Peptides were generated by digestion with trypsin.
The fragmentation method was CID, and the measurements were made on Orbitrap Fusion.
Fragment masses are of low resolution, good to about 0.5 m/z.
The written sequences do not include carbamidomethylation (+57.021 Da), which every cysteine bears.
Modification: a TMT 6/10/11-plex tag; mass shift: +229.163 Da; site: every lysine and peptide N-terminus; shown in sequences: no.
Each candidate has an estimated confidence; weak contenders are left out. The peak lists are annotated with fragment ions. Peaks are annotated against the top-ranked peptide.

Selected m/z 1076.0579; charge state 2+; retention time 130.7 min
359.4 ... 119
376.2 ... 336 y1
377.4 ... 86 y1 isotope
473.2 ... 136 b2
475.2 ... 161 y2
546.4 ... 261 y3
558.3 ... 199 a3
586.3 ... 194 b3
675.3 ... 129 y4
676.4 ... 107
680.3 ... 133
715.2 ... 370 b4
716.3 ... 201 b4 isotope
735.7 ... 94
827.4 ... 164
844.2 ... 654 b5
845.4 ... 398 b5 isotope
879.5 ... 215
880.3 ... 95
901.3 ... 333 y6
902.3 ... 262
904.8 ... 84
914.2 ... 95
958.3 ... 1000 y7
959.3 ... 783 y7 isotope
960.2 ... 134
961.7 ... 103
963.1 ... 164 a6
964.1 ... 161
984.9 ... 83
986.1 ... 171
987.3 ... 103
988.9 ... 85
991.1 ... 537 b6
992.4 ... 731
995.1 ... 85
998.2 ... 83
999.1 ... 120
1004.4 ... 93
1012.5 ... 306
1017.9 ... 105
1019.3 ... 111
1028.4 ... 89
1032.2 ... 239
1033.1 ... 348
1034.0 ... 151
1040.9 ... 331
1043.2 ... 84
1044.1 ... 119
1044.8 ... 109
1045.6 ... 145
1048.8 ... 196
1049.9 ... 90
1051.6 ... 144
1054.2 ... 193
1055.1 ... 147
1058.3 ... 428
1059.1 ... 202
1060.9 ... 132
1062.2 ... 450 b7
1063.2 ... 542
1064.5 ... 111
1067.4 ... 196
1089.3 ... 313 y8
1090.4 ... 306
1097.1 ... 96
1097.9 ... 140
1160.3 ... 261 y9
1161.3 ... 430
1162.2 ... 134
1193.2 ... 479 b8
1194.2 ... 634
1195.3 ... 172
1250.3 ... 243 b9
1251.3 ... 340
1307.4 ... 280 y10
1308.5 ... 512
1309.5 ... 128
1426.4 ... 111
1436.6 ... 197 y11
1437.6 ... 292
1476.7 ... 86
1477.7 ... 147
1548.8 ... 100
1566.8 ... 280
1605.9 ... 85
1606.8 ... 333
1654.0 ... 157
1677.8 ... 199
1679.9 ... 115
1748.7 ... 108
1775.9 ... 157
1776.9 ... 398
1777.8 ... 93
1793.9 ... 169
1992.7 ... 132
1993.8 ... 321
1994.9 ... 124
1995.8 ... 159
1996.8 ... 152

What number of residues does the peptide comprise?
Number of residues: 15.

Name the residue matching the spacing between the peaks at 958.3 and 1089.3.
Here the gap is 131.0, a match for methionine (M) with its residue mass of 131.0.

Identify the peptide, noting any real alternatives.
{"ENIEEFAMGPEEAVK": "secure, 99%"}

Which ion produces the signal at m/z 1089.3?
The peak at m/z 1089.3 is the ion y8, which here means the last 8 residues (MGPEEAVK), charge 1+.

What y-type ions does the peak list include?
y1, y2, y3, y4, y6, y7, y8, y9, y10 and y11.

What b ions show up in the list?
b2, b3, b4, b5, b6, b7, b8 and b9.

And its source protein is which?
Armadillo repeat-containing protein 6 (ARMC6, Q6NXE6), residues 42 to 56.